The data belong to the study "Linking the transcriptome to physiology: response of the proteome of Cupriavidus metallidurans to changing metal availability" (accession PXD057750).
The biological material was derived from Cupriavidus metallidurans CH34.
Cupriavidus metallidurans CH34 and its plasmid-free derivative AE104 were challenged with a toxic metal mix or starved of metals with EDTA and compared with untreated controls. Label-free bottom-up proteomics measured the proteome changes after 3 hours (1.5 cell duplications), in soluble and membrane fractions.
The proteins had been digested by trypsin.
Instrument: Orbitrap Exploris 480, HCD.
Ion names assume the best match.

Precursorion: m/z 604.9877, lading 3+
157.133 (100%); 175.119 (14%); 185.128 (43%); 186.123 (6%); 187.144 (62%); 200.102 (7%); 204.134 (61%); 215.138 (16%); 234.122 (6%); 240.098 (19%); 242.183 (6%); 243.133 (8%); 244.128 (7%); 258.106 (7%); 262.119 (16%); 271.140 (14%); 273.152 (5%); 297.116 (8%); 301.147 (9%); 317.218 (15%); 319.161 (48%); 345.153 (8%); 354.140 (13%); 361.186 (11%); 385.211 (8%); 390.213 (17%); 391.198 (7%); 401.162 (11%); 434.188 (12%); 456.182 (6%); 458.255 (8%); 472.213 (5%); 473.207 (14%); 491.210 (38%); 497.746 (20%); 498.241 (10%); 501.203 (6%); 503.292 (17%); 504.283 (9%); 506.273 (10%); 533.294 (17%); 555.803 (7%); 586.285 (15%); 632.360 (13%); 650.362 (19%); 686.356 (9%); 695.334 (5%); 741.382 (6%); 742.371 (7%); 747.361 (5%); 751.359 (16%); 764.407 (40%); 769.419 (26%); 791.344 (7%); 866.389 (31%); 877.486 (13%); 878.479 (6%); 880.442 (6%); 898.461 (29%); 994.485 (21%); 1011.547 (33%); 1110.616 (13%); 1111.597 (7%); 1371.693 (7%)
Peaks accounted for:
317.218  y3 +GLK
533.294  y5 +TD
632.360  y6 +V
769.419  y7 +H
385.211  y7^2+
898.461  y8 +E
1011.547  y9 +I
506.273  y9^2+
1110.616  y10 +V
555.803  y10^2+
686.356  y13^2+ +GGF
185.128  b2 +AL
880.442  y8-18
741.382  y14-18^2+
157.133  a2
262.119  internal GGF
361.186  internal GGFV
Peptide call: ALEQGGFVIEHVTDGLK
Confidence: 98%
PTMs: none
Chemical formula: C81H129N21O26
Precursor error: -0.3 ppm
Explained intensity: 34%
Taxon: Cupriavidus metallidurans
Measured neutral mass: 1811.941 Da
Order taken from the database: A1-L2, E3-Q4, G5-F7, T13-D14, G15-K17
Probably co-isolated: AAQAAGSTNYLNFITNR, charge 3, m/z 604.64; its peaks: y1 175.119, b3 271.140, y4 503.292, y5 650.362, y6 764.407, y7 877.486